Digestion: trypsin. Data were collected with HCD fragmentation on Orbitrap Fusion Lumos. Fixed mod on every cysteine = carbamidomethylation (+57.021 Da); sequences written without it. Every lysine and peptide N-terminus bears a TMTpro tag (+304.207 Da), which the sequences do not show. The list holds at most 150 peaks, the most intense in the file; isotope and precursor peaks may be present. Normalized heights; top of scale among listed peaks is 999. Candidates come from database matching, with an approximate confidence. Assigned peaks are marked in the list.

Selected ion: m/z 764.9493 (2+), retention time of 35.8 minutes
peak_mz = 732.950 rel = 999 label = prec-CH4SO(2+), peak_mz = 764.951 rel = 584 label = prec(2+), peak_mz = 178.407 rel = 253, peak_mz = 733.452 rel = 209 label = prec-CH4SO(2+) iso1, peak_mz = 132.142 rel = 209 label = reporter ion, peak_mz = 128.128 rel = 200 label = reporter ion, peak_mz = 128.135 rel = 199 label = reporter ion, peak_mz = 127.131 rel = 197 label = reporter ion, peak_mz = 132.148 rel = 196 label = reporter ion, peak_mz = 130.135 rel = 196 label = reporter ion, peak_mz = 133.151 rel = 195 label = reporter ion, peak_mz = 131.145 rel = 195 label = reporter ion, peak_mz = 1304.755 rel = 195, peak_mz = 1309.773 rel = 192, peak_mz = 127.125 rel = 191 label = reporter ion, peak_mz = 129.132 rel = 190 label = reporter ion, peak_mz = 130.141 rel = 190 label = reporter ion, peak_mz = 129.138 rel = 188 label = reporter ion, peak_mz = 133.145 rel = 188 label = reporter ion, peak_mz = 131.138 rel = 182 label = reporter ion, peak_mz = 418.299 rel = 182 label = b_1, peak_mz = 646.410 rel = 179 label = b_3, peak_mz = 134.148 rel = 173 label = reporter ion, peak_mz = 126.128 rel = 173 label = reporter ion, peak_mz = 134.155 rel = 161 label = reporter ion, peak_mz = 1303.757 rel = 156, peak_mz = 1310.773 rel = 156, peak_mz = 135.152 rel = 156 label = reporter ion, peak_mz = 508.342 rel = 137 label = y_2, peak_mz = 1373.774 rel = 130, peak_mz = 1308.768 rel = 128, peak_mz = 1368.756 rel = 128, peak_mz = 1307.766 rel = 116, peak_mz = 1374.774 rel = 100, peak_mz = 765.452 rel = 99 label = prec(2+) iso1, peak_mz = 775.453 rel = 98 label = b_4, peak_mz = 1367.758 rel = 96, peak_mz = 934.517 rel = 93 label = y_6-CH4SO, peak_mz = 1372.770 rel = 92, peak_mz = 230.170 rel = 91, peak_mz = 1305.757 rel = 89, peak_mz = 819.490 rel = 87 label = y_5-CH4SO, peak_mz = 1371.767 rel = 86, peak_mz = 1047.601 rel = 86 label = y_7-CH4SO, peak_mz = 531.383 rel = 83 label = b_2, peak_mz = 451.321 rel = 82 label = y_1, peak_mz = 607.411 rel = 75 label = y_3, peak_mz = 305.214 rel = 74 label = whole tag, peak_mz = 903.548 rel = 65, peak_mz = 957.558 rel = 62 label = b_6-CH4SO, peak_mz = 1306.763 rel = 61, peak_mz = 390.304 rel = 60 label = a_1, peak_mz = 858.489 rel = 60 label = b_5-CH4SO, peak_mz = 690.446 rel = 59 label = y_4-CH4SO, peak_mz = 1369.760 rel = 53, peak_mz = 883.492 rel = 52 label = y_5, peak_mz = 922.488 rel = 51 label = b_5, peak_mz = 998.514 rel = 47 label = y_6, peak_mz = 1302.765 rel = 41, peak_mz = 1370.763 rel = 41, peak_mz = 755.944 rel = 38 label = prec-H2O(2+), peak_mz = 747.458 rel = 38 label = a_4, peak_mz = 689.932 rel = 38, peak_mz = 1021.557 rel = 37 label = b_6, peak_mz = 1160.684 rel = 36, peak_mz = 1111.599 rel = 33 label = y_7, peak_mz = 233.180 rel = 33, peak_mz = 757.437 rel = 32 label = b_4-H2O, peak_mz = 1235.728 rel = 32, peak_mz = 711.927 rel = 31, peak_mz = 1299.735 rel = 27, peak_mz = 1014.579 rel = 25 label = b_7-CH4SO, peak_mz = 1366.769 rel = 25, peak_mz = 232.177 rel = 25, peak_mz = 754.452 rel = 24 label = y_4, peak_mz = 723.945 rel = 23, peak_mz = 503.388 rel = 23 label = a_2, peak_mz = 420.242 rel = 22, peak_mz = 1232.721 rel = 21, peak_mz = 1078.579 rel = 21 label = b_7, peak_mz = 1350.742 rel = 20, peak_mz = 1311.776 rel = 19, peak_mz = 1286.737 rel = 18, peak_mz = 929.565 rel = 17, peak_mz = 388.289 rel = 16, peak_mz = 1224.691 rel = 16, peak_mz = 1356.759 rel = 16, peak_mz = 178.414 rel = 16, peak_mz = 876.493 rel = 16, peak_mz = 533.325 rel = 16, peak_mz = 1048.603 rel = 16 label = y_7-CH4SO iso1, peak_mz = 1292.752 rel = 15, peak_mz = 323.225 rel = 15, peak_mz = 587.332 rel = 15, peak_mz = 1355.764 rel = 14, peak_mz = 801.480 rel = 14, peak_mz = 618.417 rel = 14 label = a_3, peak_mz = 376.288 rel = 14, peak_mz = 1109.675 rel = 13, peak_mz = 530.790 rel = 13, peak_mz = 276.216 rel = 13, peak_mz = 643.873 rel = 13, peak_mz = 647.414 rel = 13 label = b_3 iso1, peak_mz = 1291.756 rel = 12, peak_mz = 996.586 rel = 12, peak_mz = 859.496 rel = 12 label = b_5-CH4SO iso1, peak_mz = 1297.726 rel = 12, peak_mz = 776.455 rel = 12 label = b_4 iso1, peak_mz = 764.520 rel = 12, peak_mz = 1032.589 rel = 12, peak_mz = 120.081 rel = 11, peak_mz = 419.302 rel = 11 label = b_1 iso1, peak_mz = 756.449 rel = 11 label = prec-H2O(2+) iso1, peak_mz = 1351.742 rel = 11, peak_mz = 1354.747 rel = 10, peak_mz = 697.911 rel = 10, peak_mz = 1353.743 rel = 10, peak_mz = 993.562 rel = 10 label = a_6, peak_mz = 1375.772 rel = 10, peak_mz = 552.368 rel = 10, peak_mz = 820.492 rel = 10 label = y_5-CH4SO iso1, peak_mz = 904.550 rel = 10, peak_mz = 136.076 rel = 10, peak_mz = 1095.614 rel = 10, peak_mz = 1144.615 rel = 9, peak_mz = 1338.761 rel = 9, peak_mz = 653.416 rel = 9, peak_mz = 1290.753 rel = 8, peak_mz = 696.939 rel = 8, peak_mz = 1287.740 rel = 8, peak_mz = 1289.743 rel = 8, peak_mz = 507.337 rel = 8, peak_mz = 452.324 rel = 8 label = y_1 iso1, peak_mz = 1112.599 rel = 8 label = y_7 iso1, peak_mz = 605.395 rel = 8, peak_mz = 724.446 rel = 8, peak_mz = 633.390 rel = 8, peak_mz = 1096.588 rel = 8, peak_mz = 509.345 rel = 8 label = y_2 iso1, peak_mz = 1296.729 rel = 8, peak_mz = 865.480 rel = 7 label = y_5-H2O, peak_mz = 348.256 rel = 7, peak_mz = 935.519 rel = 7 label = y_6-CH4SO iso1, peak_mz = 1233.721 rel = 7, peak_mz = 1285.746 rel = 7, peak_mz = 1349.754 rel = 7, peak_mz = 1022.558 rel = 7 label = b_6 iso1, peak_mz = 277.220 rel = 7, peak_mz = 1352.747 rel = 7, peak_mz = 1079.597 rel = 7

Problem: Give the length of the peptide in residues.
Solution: The peptide is 8 residues long.

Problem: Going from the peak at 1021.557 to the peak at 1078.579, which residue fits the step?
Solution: Taking the difference yields 57.022, in agreement with glycine (G), residue mass 57.021.

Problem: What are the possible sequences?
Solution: LIDEM(+15.99)VGK - 99%

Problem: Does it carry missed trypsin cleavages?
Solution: There are none.

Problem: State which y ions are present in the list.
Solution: y1, y2, y3, y4, y5, y6 and y7.